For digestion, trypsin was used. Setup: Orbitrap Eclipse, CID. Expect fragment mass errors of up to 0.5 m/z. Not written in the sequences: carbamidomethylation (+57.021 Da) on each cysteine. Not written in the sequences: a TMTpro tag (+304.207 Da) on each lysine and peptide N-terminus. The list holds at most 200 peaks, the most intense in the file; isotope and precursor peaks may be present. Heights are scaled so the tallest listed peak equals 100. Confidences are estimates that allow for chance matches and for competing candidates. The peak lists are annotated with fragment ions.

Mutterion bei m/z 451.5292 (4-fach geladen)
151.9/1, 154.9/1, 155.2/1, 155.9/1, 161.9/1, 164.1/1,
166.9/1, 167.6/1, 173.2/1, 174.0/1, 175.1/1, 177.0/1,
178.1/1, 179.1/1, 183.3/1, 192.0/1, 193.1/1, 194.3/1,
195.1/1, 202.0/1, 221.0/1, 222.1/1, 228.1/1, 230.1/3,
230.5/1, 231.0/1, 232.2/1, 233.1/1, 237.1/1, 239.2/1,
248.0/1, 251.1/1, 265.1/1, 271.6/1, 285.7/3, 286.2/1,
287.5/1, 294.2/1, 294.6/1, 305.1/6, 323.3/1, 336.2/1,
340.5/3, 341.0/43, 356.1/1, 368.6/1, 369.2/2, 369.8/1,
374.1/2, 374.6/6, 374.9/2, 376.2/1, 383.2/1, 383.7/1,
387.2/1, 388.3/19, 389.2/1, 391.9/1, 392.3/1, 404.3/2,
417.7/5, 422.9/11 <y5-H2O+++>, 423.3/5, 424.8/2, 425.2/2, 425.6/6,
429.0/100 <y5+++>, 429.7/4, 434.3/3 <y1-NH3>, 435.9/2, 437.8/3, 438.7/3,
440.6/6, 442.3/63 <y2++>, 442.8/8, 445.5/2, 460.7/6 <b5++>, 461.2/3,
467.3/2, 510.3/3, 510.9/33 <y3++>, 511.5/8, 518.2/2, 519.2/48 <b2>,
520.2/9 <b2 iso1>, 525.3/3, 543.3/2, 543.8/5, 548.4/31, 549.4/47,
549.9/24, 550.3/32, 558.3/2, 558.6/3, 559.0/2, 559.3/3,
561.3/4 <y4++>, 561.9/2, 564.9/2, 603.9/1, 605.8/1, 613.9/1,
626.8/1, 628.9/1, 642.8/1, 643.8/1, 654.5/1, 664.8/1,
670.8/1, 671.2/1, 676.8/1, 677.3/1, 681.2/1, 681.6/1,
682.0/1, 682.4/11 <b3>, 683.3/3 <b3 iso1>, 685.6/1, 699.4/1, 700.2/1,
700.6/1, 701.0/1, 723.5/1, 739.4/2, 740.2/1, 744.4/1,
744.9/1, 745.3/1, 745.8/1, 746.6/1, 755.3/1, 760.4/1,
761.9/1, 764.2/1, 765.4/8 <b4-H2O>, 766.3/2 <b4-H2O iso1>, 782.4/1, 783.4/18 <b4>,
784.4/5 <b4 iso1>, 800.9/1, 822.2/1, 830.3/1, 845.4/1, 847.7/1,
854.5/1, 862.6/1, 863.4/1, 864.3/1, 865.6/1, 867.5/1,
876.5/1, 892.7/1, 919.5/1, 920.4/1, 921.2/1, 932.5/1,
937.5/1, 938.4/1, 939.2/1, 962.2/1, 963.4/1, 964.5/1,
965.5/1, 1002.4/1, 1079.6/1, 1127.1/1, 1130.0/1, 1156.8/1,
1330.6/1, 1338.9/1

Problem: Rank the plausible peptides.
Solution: VDYTHKK - confident

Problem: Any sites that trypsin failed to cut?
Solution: Missed cleavages: 1; C-terminal to K6.

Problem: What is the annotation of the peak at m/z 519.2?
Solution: The ion at m/z 519.2 is b2, corresponding to the first 2 residues (VD), charge 1+.